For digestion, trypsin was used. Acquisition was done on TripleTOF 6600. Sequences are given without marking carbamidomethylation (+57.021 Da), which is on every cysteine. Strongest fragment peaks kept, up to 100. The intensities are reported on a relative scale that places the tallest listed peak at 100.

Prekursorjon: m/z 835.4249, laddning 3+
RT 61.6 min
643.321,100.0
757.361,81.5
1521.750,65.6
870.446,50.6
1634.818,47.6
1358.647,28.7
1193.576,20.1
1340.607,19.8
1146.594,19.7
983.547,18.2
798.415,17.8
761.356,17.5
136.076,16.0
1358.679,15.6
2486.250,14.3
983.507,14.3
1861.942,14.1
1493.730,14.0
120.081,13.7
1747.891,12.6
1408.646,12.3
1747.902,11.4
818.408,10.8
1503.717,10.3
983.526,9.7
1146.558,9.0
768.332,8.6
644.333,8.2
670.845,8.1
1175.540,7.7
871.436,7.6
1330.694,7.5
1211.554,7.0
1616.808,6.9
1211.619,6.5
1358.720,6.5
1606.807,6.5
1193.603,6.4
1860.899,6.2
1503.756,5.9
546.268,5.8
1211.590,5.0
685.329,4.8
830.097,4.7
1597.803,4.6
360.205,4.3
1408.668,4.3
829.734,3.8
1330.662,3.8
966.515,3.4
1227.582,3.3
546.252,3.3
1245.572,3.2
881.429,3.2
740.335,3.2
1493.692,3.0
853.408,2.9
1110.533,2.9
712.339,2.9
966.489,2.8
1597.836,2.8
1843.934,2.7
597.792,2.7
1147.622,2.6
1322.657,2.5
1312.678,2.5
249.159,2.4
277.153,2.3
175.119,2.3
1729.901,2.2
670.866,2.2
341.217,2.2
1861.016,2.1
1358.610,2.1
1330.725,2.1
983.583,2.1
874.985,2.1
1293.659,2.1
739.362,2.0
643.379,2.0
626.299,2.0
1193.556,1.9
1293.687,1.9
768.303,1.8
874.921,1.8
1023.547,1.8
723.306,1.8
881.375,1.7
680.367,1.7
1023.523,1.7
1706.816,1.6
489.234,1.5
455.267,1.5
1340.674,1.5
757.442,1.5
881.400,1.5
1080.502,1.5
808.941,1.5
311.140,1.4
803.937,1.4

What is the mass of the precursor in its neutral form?
It is 2503.253 Da, since (m/z − 1.00728) × 3 gives that value.

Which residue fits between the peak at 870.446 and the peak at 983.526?
The residue matching the gap of 113.080 is leucine or isoleucine (L/I), residue mass 113.084.

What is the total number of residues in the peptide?
The peptide has 23 residues.

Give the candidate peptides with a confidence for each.
IGDVYHIPAGSTFYILNPGEGQR (99%)

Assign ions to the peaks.
m/z 175.119: y(1)
m/z 360.205: y(3)
m/z 489.234: y(4)
m/z 546.268: y(5)
m/z 643.321: y(6)
m/z 757.361: y(7)
m/z 870.446: y(8)
m/z 983.526: y(9)
m/z 1146.594: y(10)
m/z 1293.659: y(11)
m/z 685.329: b(6)
m/z 798.415: b(7)
m/z 966.515: b(9)
m/z 1023.523: b(10)
m/z 1211.619: b(12)
m/z 1358.679: b(13)
m/z 1521.750: b(14)
m/z 1634.818: b(15)
m/z 1747.902: b(16)
m/z 1861.942: b(17)
m/z 626.299: y(6)-NH3
m/z 739.362: y(7)-H2O
m/z 740.335: y(7)-NH3
m/z 853.408: y(8)-NH3
m/z 966.489: y(9)-NH3
m/z 761.356: y(14)-NH3^2
m/z 1193.603: b(12)-H2O
m/z 1340.674: b(13)-H2O
m/z 670.845: b(13)-H2O^2
m/z 1503.717: b(14)-H2O
m/z 1616.808: b(15)-H2O
m/z 1729.901: b(16)-H2O
m/z 1843.934: b(17)-H2O
m/z 829.734: p-NH3^3
m/z 249.159: internal YI-CO
m/z 277.153: internal YI
m/z 311.140: internal FY
m/z 341.217: internal ILN
m/z 120.081: Imm-F
m/z 136.076: Imm-Y